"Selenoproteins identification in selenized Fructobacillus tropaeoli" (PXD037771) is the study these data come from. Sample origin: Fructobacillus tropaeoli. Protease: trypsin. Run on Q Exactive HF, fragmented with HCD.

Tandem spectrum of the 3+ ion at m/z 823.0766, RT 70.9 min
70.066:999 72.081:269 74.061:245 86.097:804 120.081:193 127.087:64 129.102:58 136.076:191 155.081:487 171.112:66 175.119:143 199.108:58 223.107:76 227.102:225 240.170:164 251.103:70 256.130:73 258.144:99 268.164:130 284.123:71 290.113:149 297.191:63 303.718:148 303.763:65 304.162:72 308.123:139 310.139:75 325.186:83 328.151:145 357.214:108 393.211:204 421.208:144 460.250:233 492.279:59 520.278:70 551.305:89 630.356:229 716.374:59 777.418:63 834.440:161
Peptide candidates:
  YSGLVEEFGGPETPGIGFGLGVER (90%)
PTMs: none | Monoisotopic mass: 2466.2067 Da | Precursor error: +0.5 ppm | Intensity explained: 92% | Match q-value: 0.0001
Fragment matches: 70.066 imm. P, 86.097 imm. L/I, 155.081 GP internal, 72.081 imm. V, 74.061 imm. T, 460.250 y4, 630.356 y6, 227.102 PE internal, 393.211 a4, 120.081 imm. F, 136.076 imm. Y, 834.440 y8, 290.113 b3-H2O, 328.151 PET internal, 421.208 b4, 175.119 y1, 308.123 b3, 268.164 PGI internal, 357.214 SGLV internal, 258.144 SGL internal, 551.305 y11++, 325.186 PGIG internal, 223.107 a2, 310.139 PET-H2O internal, 256.130 TPG internal, 304.162 y2, 284.123 GPE internal, 520.278 b5, 251.103 b2, 171.112 GL internal, 127.087 GP-CO internal, 777.418 y7, 492.279 a5, 199.108 TP internal